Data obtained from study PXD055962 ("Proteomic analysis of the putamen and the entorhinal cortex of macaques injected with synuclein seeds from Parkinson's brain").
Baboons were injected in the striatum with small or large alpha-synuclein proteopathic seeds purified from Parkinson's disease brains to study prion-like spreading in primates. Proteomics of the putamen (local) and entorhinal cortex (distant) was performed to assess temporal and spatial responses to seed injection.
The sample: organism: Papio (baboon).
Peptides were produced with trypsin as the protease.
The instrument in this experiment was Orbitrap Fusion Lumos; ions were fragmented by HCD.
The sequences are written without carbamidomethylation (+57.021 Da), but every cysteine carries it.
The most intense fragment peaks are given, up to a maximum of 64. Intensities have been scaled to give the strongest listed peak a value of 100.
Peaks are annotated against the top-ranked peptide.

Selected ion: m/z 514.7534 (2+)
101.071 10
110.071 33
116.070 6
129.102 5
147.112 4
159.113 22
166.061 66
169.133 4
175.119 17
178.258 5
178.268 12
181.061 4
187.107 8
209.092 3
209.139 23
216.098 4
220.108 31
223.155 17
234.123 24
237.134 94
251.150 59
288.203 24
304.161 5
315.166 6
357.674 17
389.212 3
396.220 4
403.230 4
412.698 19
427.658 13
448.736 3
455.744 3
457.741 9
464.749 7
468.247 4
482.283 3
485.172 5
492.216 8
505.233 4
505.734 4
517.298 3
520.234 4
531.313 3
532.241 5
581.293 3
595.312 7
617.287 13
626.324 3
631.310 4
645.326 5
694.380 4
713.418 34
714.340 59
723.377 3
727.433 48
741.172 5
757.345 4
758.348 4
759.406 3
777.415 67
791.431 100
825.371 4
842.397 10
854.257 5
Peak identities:
immonium Q 101.07
a2 159.11
y1 175.12
b2 187.11
y2 304.16
b3 315.17
y6^2 357.67
y7-H2O^2 412.70
y4 520.23
y5 617.29
y6 714.34
y7-NH3 825.37
y7 842.40
Sequence: SVQPPSEER
Est. probability: 99%
Competing matches: none close
PTMs: none | Precursor mass error: -1.2 ppm | Bond coverage: 6 of 8 | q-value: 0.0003 | Protein match: Septin 9 (SEPTIN9, A0A096NT54) | Residues: 327-335